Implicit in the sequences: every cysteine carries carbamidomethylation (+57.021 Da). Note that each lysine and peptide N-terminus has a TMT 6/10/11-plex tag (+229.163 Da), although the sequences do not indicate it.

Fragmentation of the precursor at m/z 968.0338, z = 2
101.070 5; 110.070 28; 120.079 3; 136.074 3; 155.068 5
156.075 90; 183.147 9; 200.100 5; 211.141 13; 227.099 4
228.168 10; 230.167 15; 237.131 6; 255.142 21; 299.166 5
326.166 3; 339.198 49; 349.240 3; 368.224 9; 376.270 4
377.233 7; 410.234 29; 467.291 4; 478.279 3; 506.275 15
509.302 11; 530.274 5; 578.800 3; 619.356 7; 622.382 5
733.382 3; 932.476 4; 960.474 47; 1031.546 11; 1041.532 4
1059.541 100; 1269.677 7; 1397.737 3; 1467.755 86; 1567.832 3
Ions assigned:
101.070: imm(Q)
110.070: imm(H)
120.079: imm(F)
156.075: y1
183.147: internal PL-CO
200.100: internal QA
211.141: internal PL
227.099: internal PE
230.167: cleaved tag
237.131: y2-H2O
255.142: y2
299.166: internal QAV
326.166: internal LDP
339.198: internal PLQ
349.240: a1
368.224: y3
377.233: b1
410.234: internal PLQA
467.291: y4
478.279: a2
506.275: b2
509.302: internal PLQAV
619.356: b3
622.382: internal PLQAVL
932.476: a6
960.474: b6
1031.546: a7
1041.532: b7-H2O
1059.541: b7
1269.677: b9
1397.737: b10
1567.832: b12
Candidate peptides:
#1 FELDPEVPLQAVLVH (prob. 90%)
Mods: only the fixed ones; Molecular formula: C88[13C]4H144N19[15N]O25; Precursor mass error: -9.6 ppm; Specificity: one end was not made by the enzyme; Stretches of unproven order: D4-E6, P8-L9

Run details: Source organism: Nematostella vectensis. The sample was digested using trypsin. Instrument = Q Exactive.